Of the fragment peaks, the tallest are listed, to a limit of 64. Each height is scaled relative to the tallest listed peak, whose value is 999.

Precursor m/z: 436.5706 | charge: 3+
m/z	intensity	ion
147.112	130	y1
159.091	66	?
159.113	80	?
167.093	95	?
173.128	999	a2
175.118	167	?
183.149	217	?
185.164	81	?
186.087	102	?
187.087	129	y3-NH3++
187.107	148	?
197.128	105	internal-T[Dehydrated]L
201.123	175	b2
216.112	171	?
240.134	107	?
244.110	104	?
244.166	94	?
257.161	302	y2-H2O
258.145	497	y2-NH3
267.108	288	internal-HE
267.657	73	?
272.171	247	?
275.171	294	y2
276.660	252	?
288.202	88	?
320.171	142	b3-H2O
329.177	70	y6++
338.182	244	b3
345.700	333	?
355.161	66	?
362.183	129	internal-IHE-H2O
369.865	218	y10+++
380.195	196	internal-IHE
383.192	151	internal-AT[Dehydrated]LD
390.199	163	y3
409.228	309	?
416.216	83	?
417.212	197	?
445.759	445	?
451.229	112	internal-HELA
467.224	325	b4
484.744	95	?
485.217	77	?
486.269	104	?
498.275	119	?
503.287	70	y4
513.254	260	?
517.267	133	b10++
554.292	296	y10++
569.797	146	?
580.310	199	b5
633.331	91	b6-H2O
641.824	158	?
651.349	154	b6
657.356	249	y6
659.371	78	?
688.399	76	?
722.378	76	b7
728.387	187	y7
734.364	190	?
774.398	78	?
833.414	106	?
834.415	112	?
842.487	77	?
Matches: {"SIHELAAT[Dehydrated]LDQK": "moderate, 75%", "SIHELAATLD[Dehydrated]QK": "very low, 15%"}
These differ only in where the modification sits.

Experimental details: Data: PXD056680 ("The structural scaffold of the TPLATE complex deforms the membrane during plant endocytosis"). The sample analysed here came from Arabidopsis thaliana. Purified TPLATE complex crosslinked with DSSO in solution, reduced, alkylated, Trypsin/LysC digested; nanoLC on 50 cm μPAC C18 column, Orbitrap Fusion Lumos data-dependent acquisition with stepped HCD. The protease used was trypsin.